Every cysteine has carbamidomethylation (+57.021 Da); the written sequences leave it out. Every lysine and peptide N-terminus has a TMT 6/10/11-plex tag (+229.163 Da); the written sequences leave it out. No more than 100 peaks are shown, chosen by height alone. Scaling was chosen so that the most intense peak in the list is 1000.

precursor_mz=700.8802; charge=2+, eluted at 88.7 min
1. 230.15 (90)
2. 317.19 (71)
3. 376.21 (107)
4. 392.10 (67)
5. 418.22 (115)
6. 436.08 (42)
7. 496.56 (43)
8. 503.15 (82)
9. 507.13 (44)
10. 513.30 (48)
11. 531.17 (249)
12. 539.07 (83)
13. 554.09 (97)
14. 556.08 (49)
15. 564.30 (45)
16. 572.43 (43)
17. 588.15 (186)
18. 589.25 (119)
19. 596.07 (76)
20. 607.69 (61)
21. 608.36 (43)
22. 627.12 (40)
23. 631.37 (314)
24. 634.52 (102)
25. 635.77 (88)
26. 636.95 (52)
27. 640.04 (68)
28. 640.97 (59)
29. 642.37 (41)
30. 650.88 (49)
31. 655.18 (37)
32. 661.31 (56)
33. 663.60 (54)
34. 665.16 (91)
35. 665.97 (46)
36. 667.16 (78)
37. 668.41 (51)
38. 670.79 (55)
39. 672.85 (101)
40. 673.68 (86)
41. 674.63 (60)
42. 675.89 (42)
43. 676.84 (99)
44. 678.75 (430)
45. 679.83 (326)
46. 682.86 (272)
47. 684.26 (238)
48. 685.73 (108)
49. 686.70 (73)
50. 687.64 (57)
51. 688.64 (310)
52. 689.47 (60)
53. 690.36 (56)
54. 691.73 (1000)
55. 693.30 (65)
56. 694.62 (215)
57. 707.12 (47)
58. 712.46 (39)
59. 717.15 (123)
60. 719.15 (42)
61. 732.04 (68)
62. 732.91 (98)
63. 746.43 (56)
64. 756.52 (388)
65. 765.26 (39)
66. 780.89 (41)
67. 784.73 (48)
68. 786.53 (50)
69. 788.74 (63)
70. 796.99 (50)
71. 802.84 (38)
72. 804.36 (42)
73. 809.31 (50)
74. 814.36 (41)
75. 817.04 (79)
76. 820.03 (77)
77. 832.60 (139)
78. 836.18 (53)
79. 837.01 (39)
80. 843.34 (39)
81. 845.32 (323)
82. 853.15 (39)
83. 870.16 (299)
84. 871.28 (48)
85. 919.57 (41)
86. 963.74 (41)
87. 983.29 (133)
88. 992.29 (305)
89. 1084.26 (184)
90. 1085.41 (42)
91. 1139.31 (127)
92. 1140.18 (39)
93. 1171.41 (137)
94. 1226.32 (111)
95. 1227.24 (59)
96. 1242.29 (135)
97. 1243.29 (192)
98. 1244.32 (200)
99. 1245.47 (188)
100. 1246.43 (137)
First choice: STIWQFFSR
Match probability: 99%
Molecular formula: C64[13C]4H98N15[15N]O16; Precursor error: +0.5 ppm; Backbone bonds with an ion: 8 of 8; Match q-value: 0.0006; From protein: C-Jun-amino-terminal kinase-interacting protein 3 (Mapk8ip3, Q9ESN9); Protein's organism: Mus musculus
Assignments: 418.22: b2, 503.15: a3, 531.17: b3, 539.07: y4-NH3, 556.08: y4, 667.16: y5-NH3, 684.26: y5, 691.73: p-H2O²⁺, 717.15: b4, 845.32: b5, 853.15: y6-NH3, 870.16: y6, 871.28: y6 iso1, 983.29: y7, 992.29: b6, 1084.26: y8, 1085.41: y8 iso1, 1139.31: b7, 1140.18: b7 iso1, 1226.32: b8, 1227.24: b8 iso1

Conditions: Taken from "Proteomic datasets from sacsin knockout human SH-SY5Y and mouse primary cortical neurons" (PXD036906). Material from Mus musculus was analysed. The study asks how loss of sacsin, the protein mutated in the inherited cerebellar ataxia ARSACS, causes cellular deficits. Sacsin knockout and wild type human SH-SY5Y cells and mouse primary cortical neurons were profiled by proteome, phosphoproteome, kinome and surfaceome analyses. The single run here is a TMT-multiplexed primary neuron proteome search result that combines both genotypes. The proteins underwent trypsin digestion. Dissociation method: CID. The fragment scans are low resolution (about ±0.5 m/z).